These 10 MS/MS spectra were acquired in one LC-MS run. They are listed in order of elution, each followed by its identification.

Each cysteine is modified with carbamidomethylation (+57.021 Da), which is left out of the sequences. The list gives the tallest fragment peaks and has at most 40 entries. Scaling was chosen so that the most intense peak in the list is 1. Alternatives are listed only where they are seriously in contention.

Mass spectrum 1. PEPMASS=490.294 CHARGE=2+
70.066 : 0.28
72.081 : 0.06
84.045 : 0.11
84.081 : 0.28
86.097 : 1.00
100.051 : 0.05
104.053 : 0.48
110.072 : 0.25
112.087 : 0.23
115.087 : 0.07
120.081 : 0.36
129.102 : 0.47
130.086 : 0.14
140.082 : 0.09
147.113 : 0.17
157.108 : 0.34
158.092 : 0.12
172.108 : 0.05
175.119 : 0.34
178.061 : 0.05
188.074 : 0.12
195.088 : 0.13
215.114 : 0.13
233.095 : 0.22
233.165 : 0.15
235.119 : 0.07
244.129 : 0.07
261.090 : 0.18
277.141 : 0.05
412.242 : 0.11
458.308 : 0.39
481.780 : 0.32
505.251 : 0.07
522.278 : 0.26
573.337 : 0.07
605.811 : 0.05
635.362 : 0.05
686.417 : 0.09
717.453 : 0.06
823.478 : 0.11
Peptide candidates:
1. RHLDIIGR	high
Modified residues: none
Matched intensity: 51%
Precursor neutral mass: 978.573 Da
Order not shown by the fragments: I6-G7
What each peak is: imm L/I (86.097), imm H (110.072), imm R-NH3 (112.087), y1-H2O (157.108), y1-NH3 (158.092), y1 (175.119), y2-NH3 (215.114), b2-NH3 (277.141), y7++ (412.242), y4 (458.308), precursor-NH3++ (481.780), b4-NH3 (505.251), b4 (522.278), y5 (573.337), b5 (635.362), y6 (686.417), y7 (823.478)

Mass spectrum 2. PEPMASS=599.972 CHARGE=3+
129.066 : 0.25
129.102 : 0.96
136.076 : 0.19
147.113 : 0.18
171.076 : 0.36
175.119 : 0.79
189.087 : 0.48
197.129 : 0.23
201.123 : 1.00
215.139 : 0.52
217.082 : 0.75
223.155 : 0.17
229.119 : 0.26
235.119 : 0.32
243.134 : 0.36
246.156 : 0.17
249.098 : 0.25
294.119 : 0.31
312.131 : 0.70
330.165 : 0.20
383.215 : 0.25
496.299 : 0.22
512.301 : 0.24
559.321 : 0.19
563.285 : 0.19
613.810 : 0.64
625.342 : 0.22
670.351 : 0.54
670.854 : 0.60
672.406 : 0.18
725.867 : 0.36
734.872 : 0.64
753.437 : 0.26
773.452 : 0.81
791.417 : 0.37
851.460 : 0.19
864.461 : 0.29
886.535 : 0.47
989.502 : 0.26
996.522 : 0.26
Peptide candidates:
1. TDIEITENEKELHAR	high
Modified residues: none
Matched intensity: 61%
Precursor neutral mass: 1796.894 Da
Order not shown by the fragments: T1-D2, N8-E9
What each peak is: y1 (175.119), a2 (189.087), int IT-H2O (197.129), int DI-CO (201.123), int IT (215.139), b2 (217.082), int DI (229.119), int IE (243.134), y2 (246.156), b3 (330.165), y3 (383.215), y4 (496.299), y9++ (563.285), y10++ (613.810), y5 (625.342), y11++ (670.351), y11++ 13C (670.854), y12-H2O++ (725.867), y12++ (734.872), y6 (753.437), y13++ (791.417), y7-H2O (864.461), y8 (996.522)
Probable co-eluting peptide: SSHITIVVADR [z=2] - b3 (312.131), y5 (559.321), y6 (672.406), y7 (773.452), y8 (886.535)

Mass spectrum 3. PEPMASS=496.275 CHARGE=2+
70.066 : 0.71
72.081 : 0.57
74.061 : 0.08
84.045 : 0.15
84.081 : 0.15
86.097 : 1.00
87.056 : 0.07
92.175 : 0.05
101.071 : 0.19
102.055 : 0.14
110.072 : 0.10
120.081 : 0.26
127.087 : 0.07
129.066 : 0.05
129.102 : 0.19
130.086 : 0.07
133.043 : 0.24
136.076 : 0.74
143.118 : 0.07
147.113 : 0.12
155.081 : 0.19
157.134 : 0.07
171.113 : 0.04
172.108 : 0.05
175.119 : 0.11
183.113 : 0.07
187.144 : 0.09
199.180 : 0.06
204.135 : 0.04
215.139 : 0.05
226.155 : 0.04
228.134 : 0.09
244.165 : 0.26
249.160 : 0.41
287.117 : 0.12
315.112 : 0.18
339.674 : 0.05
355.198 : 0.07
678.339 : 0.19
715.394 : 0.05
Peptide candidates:
1. YLQTLEPK	fairly high
Modified residues: none
Matched intensity: 62%
Precursor neutral mass: 990.535 Da
Order not shown by the fragments: Y1-L2, Q3-E6
What each peak is: imm P (70.066), imm T (74.061), imm E-H2O (84.045), imm K-NH3 (84.081), imm L/I (86.097), imm Q (101.071), imm E (102.055), y1-H2O (129.102), y1-NH3 (130.086), imm Y (136.076), y1 (147.113), int TL-CO (187.144), int TL (215.139), y2-H2O (226.155), y2 (244.165), a2 (249.160), y3-H2O (355.198), y6 (715.394)

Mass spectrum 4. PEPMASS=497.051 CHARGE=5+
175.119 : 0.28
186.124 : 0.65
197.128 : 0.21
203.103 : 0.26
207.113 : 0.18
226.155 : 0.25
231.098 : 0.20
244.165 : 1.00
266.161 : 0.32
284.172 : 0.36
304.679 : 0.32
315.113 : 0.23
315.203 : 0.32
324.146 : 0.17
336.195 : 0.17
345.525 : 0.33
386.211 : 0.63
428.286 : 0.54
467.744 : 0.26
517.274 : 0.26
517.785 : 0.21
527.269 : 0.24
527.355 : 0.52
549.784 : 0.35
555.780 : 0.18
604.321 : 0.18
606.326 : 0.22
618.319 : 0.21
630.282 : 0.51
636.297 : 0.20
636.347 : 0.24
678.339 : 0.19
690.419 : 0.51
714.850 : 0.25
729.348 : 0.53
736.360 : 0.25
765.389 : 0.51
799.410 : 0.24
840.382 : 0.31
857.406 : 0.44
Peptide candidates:
1. LGKPTDKPNM(ox)ICGPVQVCWHK	fairly high
Modified residues: oxidation on M10
Matched intensity: 27%
Precursor neutral mass: 2480.219 Da
Order not shown by the fragments: L1-M10, P14-V15, C18-W19, H20-K21
What each peak is: y2 (284.172), int CGP (315.113), y8++ (527.269), b10++ (549.784), y9++ (555.780), b11++ (606.326), y4 (630.282), b13++ (714.850), y5 (729.348), y6-NH3 (840.382), y6 (857.406)
Probable co-eluting peptide: HKEIGAYYVLAPK [z=3] - y2 (244.165), b2 (266.161), y3 (315.203), y4 (428.286), y5 (527.355), b6 (636.347), y6 (690.419), b7 (799.410)

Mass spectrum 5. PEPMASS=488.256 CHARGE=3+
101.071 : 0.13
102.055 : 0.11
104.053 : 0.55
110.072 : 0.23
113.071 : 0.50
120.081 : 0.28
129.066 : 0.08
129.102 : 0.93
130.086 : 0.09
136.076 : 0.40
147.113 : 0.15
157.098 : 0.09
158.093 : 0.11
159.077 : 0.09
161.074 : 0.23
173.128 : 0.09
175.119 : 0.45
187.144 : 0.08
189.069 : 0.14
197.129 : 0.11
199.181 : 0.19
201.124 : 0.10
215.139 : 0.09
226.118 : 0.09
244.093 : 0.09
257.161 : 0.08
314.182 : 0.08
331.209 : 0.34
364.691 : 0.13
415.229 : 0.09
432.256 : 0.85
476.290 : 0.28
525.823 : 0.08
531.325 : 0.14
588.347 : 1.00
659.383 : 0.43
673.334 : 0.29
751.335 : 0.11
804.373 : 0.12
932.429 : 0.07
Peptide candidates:
1. GMIKDQMAGVTGVR	high
Modified residues: none
Matched intensity: 69%
Precursor neutral mass: 1461.746 Da
Order not shown by the fragments: G1-M2, I3-Q6, G12-V13
What each peak is: imm Q (101.071), imm M (104.053), int AG (129.066), int GV-CO (129.102), int GV (157.098), y1-NH3 (158.093), int TG (159.077), a2 (161.074), int VT-CO (173.128), y1 (175.119), b2 (189.069), int VT (201.124), int DQ (244.093), y2-NH3 (257.161), y3-NH3 (314.182), y3 (331.209), y4-NH3 (415.229), y4 (432.256), y5 (531.325), y6 (588.347), y7 (659.383), b6 (673.334), b7 (804.373), b9 (932.429)

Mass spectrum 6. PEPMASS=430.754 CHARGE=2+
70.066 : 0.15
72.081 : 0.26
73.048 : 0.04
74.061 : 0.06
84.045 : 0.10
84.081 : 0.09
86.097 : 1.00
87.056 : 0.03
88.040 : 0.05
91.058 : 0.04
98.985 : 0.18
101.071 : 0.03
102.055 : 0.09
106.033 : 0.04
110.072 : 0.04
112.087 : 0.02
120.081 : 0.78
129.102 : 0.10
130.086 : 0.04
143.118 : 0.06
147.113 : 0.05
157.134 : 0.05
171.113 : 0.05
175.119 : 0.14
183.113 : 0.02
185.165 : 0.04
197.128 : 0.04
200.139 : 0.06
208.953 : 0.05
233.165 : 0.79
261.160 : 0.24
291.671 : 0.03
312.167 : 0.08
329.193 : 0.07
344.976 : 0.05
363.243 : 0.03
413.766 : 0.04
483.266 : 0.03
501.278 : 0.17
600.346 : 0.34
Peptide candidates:
1. FIVATPGR	high
Modified residues: none
Matched intensity: 77%
Precursor neutral mass: 859.493 Da
Order not shown by the fragments: F1-I2, A4-T5, P6-G7
What each peak is: imm P (70.066), imm V (72.081), imm T (74.061), imm L/I (86.097), imm R-NH3 (112.087), imm F (120.081), int VA-CO (143.118), int VA (171.113), y1 (175.119), a2 (233.165), b2 (261.160), y6-H2O++ (291.671), y3-NH3 (312.167), y3 (329.193), y5-H2O (483.266), y5 (501.278), y6 (600.346)

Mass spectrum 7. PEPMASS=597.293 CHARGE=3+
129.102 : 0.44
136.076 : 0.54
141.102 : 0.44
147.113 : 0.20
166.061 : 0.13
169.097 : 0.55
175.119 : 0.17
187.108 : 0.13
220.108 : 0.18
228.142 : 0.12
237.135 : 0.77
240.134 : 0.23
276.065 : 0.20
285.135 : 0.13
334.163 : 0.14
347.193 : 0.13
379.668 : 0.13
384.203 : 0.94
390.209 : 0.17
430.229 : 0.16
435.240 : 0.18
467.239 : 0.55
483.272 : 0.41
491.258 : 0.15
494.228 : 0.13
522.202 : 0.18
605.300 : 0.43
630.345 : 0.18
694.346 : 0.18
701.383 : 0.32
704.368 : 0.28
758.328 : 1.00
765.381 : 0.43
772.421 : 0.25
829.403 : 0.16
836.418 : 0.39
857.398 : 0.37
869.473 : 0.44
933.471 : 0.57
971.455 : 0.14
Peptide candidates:
1. VHFVCDVPAASLM(ox)AEK	high
Modified residues: oxidation on M13
Matched intensity: 80%
Precursor neutral mass: 1788.857 Da
Order not shown by the fragments: V1-H2, C5-D6, S11-L12, A14-E15
What each peak is: y1-H2O (129.102), int PA-CO (141.102), y1 (147.113), int PA (169.097), b2 (237.135), int PAA (240.134), int CD (276.065), int HF (285.135), y3 (347.193), b6++ (379.668), b3 (384.203), y4-CH4SO (430.229), y9-CH4SO++ (435.240), y9++ (467.239), b4 (483.272), y4 (494.228), int FVCD (522.202), y6-CH4SO (630.345), y6 (694.346), y7-CH4SO (701.383), b6 (758.328), y7 (765.381), y8-CH4SO (772.421), a7 (829.403), y8 (836.418), b7 (857.398), y9-CH4SO (869.473), y9 (933.471)

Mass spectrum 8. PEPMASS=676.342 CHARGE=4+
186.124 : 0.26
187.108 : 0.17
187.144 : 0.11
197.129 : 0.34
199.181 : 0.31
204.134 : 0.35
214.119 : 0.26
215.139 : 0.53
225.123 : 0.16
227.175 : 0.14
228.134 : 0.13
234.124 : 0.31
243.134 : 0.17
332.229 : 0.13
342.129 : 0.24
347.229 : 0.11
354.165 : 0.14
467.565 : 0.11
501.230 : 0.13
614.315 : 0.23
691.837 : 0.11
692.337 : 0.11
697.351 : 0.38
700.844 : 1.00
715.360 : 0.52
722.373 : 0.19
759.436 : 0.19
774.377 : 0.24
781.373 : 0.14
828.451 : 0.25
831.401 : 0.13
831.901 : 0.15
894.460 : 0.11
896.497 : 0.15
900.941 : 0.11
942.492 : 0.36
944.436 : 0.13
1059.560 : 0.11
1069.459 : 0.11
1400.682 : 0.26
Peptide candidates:
1. KAGDELTINVNFPEDYHAENLKGK	high
Modified residues: none
Matched intensity: 80%
Precursor neutral mass: 2701.339 Da
Order not shown by the fragments: K1-E5, P13-D15, A18-L21, G23-K24
What each peak is: y2-H2O (186.124), y2-NH3 (187.108), int LT-CO (187.144), int LT-H2O (197.129), y2 (204.134), int NV (214.119), int LT (215.139), int EL-H2O (225.123), int IN (228.134), int EL (243.134), y3 (332.229), int PED (342.129), y12+++ (467.565), b5 (501.230), b6 (614.315), y12-H2O++ (691.837), y12-NH3++ (692.337), b7-H2O (697.351), y12++ (700.844), b7 (715.360), y7 (759.436), y13++ (774.377), b8 (828.451), y14++ (831.401), y14++ 13C (831.901), y8 (896.497), b9 (942.492), y9 (1059.560), y12 (1400.682)

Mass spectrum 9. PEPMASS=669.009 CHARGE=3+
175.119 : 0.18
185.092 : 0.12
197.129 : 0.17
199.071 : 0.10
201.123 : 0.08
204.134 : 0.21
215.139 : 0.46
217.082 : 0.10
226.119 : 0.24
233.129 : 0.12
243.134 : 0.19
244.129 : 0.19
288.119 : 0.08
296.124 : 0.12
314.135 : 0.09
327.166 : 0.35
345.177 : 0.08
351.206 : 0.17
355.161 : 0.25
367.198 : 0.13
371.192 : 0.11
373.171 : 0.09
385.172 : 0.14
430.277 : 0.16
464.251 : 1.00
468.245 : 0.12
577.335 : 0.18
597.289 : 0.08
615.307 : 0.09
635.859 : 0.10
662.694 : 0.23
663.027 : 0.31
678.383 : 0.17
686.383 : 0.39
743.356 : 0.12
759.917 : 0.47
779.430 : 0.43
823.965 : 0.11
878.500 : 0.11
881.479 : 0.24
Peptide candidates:
1. ESGVLEQPSEAVTTLPYGK	high
Modified residues: none
Matched intensity: 51%
Precursor neutral mass: 2004.005 Da
Order not shown by the fragments: E1-S2, G3-V4, L5-Q7, P8-A11, G18-K19
What each peak is: b2-H2O (199.071), y2 (204.134), b2 (217.082), int SGV-H2O (226.119), int SGV (244.129), int SEA (288.119), int PSE-H2O (296.124), int PSE (314.135), a4 (345.177), b4-H2O (355.161), y3 (367.198), int LEQ (371.192), b4 (373.171), int PSEA (385.172), y4 (464.251), b5-H2O (468.245), y5 (577.335), b6-H2O (597.289), y6 (678.383), b7 (743.356), y7 (779.430), y8 (878.500)

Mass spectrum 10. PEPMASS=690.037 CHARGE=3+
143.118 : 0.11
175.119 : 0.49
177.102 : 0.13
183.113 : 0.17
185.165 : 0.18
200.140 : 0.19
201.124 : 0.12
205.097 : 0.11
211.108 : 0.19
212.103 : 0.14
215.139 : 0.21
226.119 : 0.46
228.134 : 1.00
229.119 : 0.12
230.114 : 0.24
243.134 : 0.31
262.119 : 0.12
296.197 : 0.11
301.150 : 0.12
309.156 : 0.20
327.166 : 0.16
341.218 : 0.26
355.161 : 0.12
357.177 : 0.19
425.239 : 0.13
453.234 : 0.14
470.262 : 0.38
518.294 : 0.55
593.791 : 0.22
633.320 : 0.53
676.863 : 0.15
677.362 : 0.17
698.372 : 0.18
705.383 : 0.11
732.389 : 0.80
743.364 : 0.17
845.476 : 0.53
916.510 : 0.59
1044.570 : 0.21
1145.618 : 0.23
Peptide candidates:
1. INLEIDPQTQAIVDTIER	high
Modified residues: none
Matched intensity: 84%
Precursor neutral mass: 2067.089 Da
Order not shown by the fragments: I1-N2, I5-D6, P7-Q8, T15-E17
What each peak is: y1 (175.119), a2 (200.140), int ID-CO (201.124), b2-NH3 (211.108), int QT-H2O (212.103), int TI (215.139), int PQ (226.119), b2 (228.134), int ID (229.119), int QT (230.114), int LE (243.134), int TQA (301.150), int PQT-H2O (309.156), int PQT (327.166), b3 (341.218), int NLE (357.177), b4-NH3 (453.234), b4 (470.262), y4 (518.294), y5 (633.320), y12-H2O++ (676.863), y12-H2O++ 13C (677.362), b6 (698.372), y6 (732.389), y7 (845.476), y8 (916.510), y9 (1044.570), y10 (1145.618)

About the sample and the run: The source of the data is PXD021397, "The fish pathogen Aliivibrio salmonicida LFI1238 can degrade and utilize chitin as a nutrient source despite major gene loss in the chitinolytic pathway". Sample: Aliivibrio salmonicida LFI1238. Sample conditions: strain: LFI1238; medium: minimal medium with 1% beta-chitin as sole carbon source; time: mid-exponential phase. The proteins had been digested by trypsin. Instrument: Q Exactive; fragmentation: HCD.